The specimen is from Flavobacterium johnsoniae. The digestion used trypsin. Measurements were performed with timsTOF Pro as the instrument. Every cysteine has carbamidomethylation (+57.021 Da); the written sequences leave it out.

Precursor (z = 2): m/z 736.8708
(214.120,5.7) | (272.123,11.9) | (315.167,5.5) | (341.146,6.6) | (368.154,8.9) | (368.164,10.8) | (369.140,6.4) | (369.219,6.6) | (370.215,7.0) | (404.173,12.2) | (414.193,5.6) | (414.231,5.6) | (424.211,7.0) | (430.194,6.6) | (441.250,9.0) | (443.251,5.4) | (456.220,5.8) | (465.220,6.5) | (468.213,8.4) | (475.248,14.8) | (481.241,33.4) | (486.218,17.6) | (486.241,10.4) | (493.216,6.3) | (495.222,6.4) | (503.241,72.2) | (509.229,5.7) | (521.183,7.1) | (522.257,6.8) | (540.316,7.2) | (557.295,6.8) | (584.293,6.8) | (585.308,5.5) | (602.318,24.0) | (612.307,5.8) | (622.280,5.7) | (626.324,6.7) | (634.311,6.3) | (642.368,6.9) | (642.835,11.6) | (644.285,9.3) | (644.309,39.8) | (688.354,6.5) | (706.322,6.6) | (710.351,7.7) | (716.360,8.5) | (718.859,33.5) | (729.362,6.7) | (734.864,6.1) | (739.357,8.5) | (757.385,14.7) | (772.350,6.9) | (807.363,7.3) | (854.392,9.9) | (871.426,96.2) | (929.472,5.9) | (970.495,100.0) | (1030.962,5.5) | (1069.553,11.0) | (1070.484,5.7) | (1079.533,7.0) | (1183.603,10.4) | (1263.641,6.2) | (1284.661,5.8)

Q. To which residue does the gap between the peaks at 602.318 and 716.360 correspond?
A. Between the peaks lies a gap of 114.042, matching asparagine (N), for which the residue mass is 114.043.

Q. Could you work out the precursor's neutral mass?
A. 1471.727 Da, the result of (m/z minus 1.00728) times 2.

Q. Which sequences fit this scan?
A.
* STTNVVNIYGNYK 99%

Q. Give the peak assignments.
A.
m/z 970.495: y8
m/z 871.426: y7
m/z 503.241: b5
m/z 644.309: y5
m/z 481.241: y4
m/z 602.318: b6
m/z 486.218: b5-NH3
m/z 475.248: a5
m/z 757.385: y6
m/z 404.173: b4
m/z 272.123: b3-H2O
m/z 642.835: y11++
m/z 1069.553: y9
m/z 1183.603: y10
m/z 854.392: y7-NH3
m/z 716.360: b7
m/z 424.211: y3
m/z 584.293: b6-H2O
m/z 634.311: y11-NH3++
m/z 1284.661: y11
m/z 214.120: int NV
m/z 414.231: int TNVV
m/z 315.167: int TNV

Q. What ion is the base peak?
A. The ion observed at m/z 970.495 is y8. It represents the last 8 residues (VNIYGNYK), charge 1+.

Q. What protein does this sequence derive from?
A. TonB-linked outer membrane protein, SusC/RagA family (SAMN05444388_102376, A0A1M5J463), residues 540 to 552; the same sequence is also encoded elsewhere (other genes: 1).

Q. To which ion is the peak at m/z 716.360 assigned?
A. The peak at m/z 716.360 is the ion b7, which here means the first 7 residues (STTNVVN), charge 1+.

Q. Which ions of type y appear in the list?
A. y3, y4, y5, y6, y7, y8, y9, y10 and y11.